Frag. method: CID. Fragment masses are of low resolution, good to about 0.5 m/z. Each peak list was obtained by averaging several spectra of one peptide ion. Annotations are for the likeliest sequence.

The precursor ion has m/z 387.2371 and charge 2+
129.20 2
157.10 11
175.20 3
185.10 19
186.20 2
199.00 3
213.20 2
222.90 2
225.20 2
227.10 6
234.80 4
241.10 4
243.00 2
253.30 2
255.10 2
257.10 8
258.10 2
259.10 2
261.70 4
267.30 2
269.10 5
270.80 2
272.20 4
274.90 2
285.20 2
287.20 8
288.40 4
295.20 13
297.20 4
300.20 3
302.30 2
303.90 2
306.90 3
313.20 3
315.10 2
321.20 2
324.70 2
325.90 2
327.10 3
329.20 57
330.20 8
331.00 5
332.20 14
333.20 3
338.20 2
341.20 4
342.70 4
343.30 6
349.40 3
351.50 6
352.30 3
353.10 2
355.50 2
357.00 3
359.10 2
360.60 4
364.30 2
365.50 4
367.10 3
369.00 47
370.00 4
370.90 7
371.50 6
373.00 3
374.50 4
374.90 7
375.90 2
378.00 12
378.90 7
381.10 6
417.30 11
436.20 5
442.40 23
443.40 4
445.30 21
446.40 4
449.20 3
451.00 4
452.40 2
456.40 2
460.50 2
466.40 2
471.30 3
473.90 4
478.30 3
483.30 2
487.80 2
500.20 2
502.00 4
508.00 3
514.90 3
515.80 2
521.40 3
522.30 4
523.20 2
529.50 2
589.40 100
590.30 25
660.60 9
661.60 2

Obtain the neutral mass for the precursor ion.
With 1.00728 as the proton mass, (m/z − 1.00728) × 2 = 772.460 Da.

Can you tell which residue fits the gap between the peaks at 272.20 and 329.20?
Spacing 57.00 -> glycine (G), residue mass 57.02.

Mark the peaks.
175.20 (y1 +R) | 272.20 (y2 +P) | 329.20 (y3 +G) | 442.40 (y4 +L) | 589.40 (y5 +F) | 295.20 (y5 2+) | 185.10 (b2 +IA) | 332.20 (b3 +F) | 445.30 (b4 +L) | 417.30 (a4) | 157.10 (y1-H2O or a2) | 378.00 (p-H2O 2+) | 443.40 (y4 isotope) | 446.40 (b4 isotope) | 590.30 (y5 isotope)

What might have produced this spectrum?
IAFLGPR (prob. 0.99)

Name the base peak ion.
m/z 589.40: y5, the last 5 residues (FLGPR), charge 1+.

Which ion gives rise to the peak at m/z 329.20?
What appears at m/z 329.20 is y3, namely the last 3 residues (GPR), charge 1+.